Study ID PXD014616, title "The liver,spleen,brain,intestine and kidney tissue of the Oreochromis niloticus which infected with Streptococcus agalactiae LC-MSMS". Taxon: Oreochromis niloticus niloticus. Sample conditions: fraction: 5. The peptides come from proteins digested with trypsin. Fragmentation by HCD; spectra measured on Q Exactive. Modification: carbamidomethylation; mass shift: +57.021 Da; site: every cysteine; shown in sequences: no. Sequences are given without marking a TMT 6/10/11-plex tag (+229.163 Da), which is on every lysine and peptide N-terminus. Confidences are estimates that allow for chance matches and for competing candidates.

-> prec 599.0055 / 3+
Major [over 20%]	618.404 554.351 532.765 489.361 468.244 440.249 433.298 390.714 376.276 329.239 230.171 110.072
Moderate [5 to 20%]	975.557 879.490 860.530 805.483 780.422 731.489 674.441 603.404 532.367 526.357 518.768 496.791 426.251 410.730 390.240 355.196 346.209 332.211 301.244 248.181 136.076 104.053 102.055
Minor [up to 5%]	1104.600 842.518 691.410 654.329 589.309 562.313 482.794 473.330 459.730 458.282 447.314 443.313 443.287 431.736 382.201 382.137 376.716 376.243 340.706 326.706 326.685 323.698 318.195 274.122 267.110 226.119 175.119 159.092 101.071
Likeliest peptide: VPQHEDELELK
P(correct): 99%
Formula: C74[13C]8H133N17[15N]2O25 | Theoretical neutral mass: 1793.9929 Da | Mass error: +1.0 ppm | Intensity explained: 60% | Bond coverage: 9 of 10 | Organism: Oreochromis niloticus | Measured neutral mass: 1793.995 Da | Termini: one end was not made by the enzyme | Residues the ladder does not order: P2-Q3
Ion assignments:
| m/z | ion |
|---|---|
| 101.071 | immonium Q |
| 102.055 | immonium E |
| 110.072 | immonium H |
| 226.119 | internal PQ |
| 230.171 | tag ion |
| 267.110 | internal HE |
| 301.244 | a1 |
| 329.239 | b1 |
| 346.209 | b4²⁺ |
| 376.276 | y1 |
| 382.137 | internal HED |
| 410.730 | b5²⁺ |
| 459.730 | b6-NH3²⁺ |
| 468.244 | b6²⁺ |
| 489.361 | y2 |
| 526.357 | a3 |
| 532.765 | b7²⁺ |
| 554.351 | b3 |
| 589.309 | b8²⁺ |
| 618.404 | y3 |
| 691.410 | b4 |
| 731.489 | y4 |
| 842.518 | y5-H2O |
| 860.530 | y5 |
| 975.557 | y6 |
| 1104.600 | y7 |